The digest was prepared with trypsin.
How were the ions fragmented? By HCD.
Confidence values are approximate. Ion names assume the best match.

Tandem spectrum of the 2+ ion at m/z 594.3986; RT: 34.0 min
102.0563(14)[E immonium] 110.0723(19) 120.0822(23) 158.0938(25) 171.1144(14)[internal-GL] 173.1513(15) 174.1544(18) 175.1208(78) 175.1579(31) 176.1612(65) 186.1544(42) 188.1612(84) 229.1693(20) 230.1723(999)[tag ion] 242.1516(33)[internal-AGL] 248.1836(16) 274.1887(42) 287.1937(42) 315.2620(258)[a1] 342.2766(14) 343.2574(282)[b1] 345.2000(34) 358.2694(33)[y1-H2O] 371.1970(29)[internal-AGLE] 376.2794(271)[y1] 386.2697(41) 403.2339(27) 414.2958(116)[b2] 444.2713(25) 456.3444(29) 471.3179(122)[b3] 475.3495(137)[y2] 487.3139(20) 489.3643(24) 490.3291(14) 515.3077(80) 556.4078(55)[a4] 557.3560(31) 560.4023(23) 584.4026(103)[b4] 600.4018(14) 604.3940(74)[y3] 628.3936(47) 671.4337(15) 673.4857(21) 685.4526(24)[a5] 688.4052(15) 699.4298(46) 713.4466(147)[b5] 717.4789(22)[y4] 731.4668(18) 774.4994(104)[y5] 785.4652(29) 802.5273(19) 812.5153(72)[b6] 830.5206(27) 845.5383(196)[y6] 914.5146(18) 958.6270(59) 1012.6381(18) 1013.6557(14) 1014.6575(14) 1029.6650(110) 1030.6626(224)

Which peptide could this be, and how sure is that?
(tmt)-IAGLEVK(tmt)
Probability correct: 99%

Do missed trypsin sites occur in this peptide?
None present.